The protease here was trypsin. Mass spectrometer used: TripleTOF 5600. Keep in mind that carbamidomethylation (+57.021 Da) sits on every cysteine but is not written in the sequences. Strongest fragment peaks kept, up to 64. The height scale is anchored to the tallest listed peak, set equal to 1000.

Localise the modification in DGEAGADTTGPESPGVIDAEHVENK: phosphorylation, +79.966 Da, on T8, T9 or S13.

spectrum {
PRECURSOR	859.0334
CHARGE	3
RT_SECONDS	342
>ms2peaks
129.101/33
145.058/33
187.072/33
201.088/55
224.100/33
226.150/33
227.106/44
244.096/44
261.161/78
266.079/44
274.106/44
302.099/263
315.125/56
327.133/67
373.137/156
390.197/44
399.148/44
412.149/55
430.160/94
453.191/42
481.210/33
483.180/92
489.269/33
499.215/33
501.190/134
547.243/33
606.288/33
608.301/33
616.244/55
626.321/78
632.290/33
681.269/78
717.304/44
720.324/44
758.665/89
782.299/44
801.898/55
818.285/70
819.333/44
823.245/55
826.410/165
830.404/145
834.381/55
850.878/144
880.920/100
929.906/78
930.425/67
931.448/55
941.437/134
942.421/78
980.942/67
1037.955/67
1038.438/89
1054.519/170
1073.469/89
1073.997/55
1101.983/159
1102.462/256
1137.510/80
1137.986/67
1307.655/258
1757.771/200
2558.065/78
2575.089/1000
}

Evidence: y15^2 at 850.878 and y16 at 1757.771. Fits S13. Does not fit T9. Compatible with y15^2 at 850.878, y17^2 at 929.906 and y16 at 1757.771: S13. Not compatible: T8. Position of the modification: S13. Written out: DGEAGADTTGPES[Phospho]PGVIDAEHVENK.

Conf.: very high
Fragment ions:
mz,ion
129.101,y1-H2O
145.058,a2
187.072,internal GE
201.088,internal EA
244.096,internal EN
261.161,y2
274.106,a3
302.099,b3
373.137,b4
390.197,y3
412.149,b5-H2O
430.160,b5
483.180,b6-H2O
489.269,y4
501.190,b6
626.321,y5
758.665,y22^3
801.898,y15-H3PO4^2
826.410,y7
830.404,y16-H3PO4^2
850.878,y15^2
880.920,y17-H3PO4^2
929.906,y17^2
931.448,y18-H3PO4^2
941.437,y8
1037.955,y19^2
1054.519,y9
1073.469,y20^2
1101.983,y21^2
1137.510,y22^2
1307.655,y12
1757.771,y16
2575.089,parent